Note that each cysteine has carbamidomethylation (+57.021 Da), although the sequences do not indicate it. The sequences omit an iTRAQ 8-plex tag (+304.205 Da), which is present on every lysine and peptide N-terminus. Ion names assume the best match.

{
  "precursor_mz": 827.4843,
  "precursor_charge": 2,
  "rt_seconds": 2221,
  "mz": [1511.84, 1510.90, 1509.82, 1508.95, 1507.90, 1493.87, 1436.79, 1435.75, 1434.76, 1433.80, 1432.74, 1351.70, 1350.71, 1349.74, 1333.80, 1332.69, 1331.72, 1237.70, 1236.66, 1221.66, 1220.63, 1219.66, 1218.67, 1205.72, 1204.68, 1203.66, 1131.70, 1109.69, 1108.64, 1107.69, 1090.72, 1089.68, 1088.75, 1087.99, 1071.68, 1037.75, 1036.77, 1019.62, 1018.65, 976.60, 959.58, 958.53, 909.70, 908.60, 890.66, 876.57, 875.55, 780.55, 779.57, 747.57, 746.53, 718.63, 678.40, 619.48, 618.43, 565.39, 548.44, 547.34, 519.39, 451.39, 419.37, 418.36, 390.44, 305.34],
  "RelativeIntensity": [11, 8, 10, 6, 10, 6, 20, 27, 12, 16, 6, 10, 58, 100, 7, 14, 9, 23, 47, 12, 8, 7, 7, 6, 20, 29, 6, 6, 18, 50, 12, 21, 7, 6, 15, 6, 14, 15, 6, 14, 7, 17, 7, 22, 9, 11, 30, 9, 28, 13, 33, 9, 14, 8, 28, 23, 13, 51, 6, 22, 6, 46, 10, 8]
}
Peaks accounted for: b2+ at 547.34; y7+ at 1107.69; y8+ at 1236.66; b1+ at 418.36; b4+ at 746.53; b5+ at 875.55; b8+ at 1203.66; y4+ at 779.57; b3+ at 618.43; y8+ iso1 at 1237.70; y2+ at 565.39; y5+ at 908.60; y1+ at 451.39; b7+ at 1089.68; b8+ iso1 at 1204.68; y7+ iso1 at 1108.64; b6-H2O+ at 958.53; b7-H2O+ at 1071.68; y6-NH3+ at 1019.62; y3+ at 678.40; y6+ at 1036.77; b6+ at 976.60; b4+ iso1 at 747.57; b7+ iso1 at 1090.72; b5+ iso1 at 876.57; a1+ or y4++ at 390.44; y4+ iso1 at 780.55; y5-H2O+ at 890.66; b3+ iso1 at 619.48; y8-NH3+ at 1219.66; y5+ iso1 at 909.70; y8-H2O+ at 1218.67; y6-H2O+ at 1018.65; a2+ at 519.39; b1+ iso1 at 419.37; y6+ iso1 at 1037.75
Leading candidate: LEAQETLNK [0.99]
Modified residues: only the fixed ones
Elemental formula: C58[13C]14H124N18[15N]2O23
Theoretical neutral mass: 1652.9559 Da
Precursor mass error: -1.1 ppm
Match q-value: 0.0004
Source protein: Golgi integral membrane protein 4 (Golim4, Q5BJK8)
Neutral mass: 1652.954 Da
Residues the ladder does not order: none

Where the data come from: Biological source: Rattus rattus. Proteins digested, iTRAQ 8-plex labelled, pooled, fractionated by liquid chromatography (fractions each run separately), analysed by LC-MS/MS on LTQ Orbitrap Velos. Experimental condition: material: INS-1E insulinoma cells; strain: INS-1E. Proteolysis was carried out with trypsin. The spectra come from LTQ Orbitrap Velos, and fragmentation was by CID. Fragments were measured at unit resolution, so match them within 0.5 m/z.